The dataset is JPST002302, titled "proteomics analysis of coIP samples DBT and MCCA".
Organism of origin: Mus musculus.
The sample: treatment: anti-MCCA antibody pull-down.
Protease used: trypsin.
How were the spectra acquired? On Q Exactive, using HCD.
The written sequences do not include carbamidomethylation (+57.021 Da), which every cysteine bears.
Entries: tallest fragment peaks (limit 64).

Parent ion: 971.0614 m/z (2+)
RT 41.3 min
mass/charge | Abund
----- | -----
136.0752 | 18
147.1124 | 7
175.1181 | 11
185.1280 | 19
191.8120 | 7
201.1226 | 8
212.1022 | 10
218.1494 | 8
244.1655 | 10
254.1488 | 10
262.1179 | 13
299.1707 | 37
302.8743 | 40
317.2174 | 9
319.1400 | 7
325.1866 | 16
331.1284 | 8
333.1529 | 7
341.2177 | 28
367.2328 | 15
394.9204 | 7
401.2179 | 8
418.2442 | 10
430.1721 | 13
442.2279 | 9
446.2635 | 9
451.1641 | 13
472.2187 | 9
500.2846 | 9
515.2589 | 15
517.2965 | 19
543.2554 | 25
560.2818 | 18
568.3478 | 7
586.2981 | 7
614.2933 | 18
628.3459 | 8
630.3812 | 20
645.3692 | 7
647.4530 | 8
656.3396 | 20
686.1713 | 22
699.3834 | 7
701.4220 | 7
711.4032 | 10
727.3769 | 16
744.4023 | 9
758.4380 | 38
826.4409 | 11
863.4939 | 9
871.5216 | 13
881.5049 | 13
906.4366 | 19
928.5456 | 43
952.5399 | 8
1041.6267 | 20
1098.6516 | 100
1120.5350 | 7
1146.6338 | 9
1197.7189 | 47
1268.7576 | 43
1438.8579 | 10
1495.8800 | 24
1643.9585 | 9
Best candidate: LANFGGLAVGLGIGALAEVAK [0.99]
PTMs: none
Elemental formula: C89H149N23O25
Share of listed intensity explained: 59%
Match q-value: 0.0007
Protein: Atypical kinase COQ8A, mitochondrial (Coq8a, Q60936)
Organism: Mus musculus
Precursor neutral mass: 1940.108 Da
Peak labels: 1098.65 y12 | 1197.72 y13 | 928.55 y10 | 1268.76 y14 | 758.44 y8 | 299.17 b3 | 341.22 int GLAV | 543.26 b6-NH3 | 656.34 b7-NH3 | 630.38 y6 | 1041.63 y11 | 185.13 b2 | 517.30 y5 | 560.28 b6 | 727.38 b8-NH3 | 871.52 y9 | 262.12 int NF | 826.44 b9-NH3 | 1438.86 y16 | 744.40 b8 | 317.22 y3 | 446.26 y4 | 218.15 y2 | 201.12 y2-NH3 | 147.11 y1 | 319.14 int NFG | 333.15 int ANF | 701.42 y7